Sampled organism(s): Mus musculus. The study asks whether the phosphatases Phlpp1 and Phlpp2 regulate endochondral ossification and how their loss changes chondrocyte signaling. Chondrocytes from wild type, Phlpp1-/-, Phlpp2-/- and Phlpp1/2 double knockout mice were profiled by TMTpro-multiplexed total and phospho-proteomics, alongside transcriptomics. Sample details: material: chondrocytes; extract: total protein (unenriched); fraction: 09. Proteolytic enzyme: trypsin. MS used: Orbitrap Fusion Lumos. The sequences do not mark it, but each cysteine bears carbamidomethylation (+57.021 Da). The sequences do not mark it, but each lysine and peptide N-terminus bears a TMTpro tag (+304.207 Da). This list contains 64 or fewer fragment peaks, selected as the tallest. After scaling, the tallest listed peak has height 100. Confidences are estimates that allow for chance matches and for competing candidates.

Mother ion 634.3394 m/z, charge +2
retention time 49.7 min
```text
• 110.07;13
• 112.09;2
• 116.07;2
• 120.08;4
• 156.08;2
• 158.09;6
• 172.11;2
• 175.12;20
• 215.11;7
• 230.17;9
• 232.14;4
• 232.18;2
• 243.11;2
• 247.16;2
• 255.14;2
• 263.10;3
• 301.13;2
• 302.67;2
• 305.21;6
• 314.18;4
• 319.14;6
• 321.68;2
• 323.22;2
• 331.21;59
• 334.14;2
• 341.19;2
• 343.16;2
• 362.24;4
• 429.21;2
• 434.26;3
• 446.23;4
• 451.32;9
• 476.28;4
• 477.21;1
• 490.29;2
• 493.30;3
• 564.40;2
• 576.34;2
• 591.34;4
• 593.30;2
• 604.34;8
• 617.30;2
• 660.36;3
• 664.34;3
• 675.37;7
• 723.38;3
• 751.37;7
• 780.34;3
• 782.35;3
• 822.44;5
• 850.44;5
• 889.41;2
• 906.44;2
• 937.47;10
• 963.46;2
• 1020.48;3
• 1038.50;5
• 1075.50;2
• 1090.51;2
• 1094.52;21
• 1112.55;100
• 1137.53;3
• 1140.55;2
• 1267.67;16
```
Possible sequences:
- GNQAFDVGR 99%
PTMs: only the fixed ones | Precursor mass error: +0.1 ppm | Matched intensity: 43% | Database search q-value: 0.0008 | Residues whose order the peaks leave open: none
Fragment ions: 112.09 imm. R-NH3, 120.08 imm. F, 158.09 y1-NH3, 175.12 y1, 215.11 y2-NH3, 232.14 y2, 305.21 whole tag, 314.18 y3-NH3, 331.21 y3, 334.14 int. AFD, 362.24 b1, 429.21 y4-NH3, 446.23 y4, 476.28 b2, 576.34 a3, 593.30 y5, 604.34 b3, 664.34 y6, 675.37 b4, 822.44 b5, 889.41 y8-NH3, 906.44 y8, 937.47 b6, 1267.67 precursor